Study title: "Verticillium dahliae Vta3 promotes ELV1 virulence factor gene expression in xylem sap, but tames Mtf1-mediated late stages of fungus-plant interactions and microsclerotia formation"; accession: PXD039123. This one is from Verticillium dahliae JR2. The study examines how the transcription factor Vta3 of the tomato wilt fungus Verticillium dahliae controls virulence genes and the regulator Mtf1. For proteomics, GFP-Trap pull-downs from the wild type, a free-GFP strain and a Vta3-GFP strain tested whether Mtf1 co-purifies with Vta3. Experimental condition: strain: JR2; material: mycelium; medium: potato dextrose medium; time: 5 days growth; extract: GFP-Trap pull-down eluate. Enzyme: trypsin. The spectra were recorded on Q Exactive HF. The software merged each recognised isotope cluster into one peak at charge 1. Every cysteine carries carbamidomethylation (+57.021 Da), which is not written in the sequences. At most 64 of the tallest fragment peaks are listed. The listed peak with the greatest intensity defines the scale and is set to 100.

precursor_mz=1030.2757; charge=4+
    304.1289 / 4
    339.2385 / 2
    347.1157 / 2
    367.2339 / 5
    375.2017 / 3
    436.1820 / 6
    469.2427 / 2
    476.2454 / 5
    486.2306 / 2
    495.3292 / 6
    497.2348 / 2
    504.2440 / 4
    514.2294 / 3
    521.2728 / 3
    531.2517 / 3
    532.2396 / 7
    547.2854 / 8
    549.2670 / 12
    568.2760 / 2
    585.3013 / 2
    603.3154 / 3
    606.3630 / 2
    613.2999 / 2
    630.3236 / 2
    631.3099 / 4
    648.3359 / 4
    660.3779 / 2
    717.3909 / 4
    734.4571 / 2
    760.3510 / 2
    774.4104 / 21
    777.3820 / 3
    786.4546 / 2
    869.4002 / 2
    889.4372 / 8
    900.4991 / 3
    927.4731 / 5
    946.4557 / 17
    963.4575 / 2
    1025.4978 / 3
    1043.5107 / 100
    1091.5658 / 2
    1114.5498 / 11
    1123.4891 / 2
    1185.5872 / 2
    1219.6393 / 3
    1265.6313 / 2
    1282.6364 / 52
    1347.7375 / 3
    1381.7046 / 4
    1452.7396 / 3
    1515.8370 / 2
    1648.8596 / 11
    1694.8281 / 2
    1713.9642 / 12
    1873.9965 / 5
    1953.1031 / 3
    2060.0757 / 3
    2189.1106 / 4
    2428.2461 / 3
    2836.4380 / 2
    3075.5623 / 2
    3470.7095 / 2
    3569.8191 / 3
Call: SSFNLVEWCPTGFKLGINYQKPVAVPAAPGDGGLASVDR
Match confidence: firm
Modifications: only the fixed ones; Theoretical neutral mass: 4117.0731 Da; Share of listed intensity explained: 78%; Source protein: Tubulin alpha chain (BJF96_g7765, A0A2J8CQZ0)
Labelled peaks:
    304.1289 / 4 "b(3)-H2O"
    339.2385 / 2 "?"
    347.1157 / 2 "internal-WC"
    367.2339 / 5 "internal-PVAV"
    375.2017 / 3 "internal-FNL"
    436.1820 / 6 "b(4)"
    469.2427 / 2 "?"
    476.2454 / 5 "y(4)"
    486.2306 / 2 "?"
    495.3292 / 6 "?"
    497.2348 / 2 "internal-PGDGGL"
    504.2440 / 4 "?"
    514.2294 / 3 "?"
    521.2728 / 3 "a(5)"
    531.2517 / 3 "b(5)-H2O"
    532.2396 / 7 "b(5)-NH3"
    547.2854 / 8 "y(5)"
    549.2670 / 12 "b(5)"
    568.2760 / 2 "?"
    585.3013 / 2 "?"
    603.3154 / 3 "?"
    606.3630 / 2 "?"
    613.2999 / 2 "?"
    630.3236 / 2 "b(6)-H2O"
    631.3099 / 4 "b(6)-NH3"
    648.3359 / 4 "b(6)"
    660.3779 / 2 "?"
    717.3909 / 4 "y(7)"
    734.4571 / 2 "?"
    760.3510 / 2 "b(7)-NH3"
    774.4104 / 21 "y(8)"
    777.3820 / 3 "b(7)"
    786.4546 / 2 "?"
    869.4002 / 2 "?"
    889.4372 / 8 "y(9)"
    900.4991 / 3 "?"
    927.4731 / 5 "?"
    946.4557 / 17 "y(10)"
    963.4575 / 2 "b(8)"
    1025.4978 / 3 "y(11)-H2O"
    1043.5107 / 100 "y(11)"
    1091.5658 / 2 "y(22)++"
    1114.5498 / 11 "y(12)"
    1123.4891 / 2 "b(9)"
    1185.5872 / 2 "y(13)"
    1219.6393 / 3 "?"
    1265.6313 / 2 "?"
    1282.6364 / 52 "y(14)"
    1347.7375 / 3 "?"
    1381.7046 / 4 "y(15)"
    1452.7396 / 3 "y(16)"
    1515.8370 / 2 "?"
    1648.8596 / 11 "y(18)"
    1694.8281 / 2 "?"
    1713.9642 / 12 "?"
    1873.9965 / 5 "?"
    1953.1031 / 3 "?"
    2060.0757 / 3 "?"
    2189.1106 / 4 "?"
    2428.2461 / 3 "?"
    2836.4380 / 2 "b(25)"
    3075.5623 / 2 "b(28)"
    3470.7095 / 2 "?"
    3569.8191 / 3 "y(34)"